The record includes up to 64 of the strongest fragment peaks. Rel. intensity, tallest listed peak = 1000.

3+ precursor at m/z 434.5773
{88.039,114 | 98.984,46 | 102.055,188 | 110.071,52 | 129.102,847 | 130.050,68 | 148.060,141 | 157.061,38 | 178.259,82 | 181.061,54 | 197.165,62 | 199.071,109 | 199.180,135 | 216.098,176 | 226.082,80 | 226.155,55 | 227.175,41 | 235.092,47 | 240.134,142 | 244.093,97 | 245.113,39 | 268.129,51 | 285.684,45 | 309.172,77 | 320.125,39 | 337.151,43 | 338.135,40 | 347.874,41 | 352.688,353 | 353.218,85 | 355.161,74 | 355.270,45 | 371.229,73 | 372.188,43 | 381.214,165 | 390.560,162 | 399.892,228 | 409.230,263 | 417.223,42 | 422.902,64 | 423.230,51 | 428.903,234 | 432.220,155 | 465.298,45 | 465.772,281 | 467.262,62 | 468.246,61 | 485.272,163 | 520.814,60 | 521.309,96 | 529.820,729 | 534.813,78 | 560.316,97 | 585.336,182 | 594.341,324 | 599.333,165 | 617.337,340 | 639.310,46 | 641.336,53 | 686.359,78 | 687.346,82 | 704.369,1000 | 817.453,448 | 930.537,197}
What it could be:
1. NEKLISGKRQE (prob. 99%)
Formula: C54H96N18O19; Theoretical neutral mass: 1300.7099 Da; Cleavages seen: 9 of 10; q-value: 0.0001; Protein match: Dolichyl-diphosphooligosaccharide--protein glycosyltransferase subunit 1 (RPN1, P04843); Position in protein: 585-595; Protein's organism: Homo sapiens; Measured neutral mass: 1300.710 Da
Fragment matches: y1 at 148.060, y3 at 432.220, y4 at 560.316, y5 at 617.337, y5^2 at 309.172, y6 at 704.369, y6^2 at 352.688, y7 at 817.453, y7^2 at 409.230, y8 at 930.537, y8^2 at 465.772, y9^2 at 529.820, y10^2 at 594.341, b2 at 244.093, b3 at 372.188, b4 at 485.272, y1-18 at 130.050, y6-18 at 686.359, y6-17 at 687.346, y9-18^2 at 520.814, y9-17^2 at 521.309, y10-18^2 at 585.336, b2-18 at 226.082, b3-17 at 355.161, b4-18 at 467.262, b4-17 at 468.246, a2 at 216.098, prec-17^3 at 428.903, internal LI-28 at 199.180, internal LI at 227.175, internal EKL-18 at 353.218, internal KLI at 355.270, internal EKL at 371.229, imm(E) at 102.055

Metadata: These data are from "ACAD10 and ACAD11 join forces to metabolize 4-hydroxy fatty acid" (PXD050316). Sample organism: Homo sapiens. The protease here was Glu-C. These are HCD spectra acquired on Orbitrap Fusion Lumos.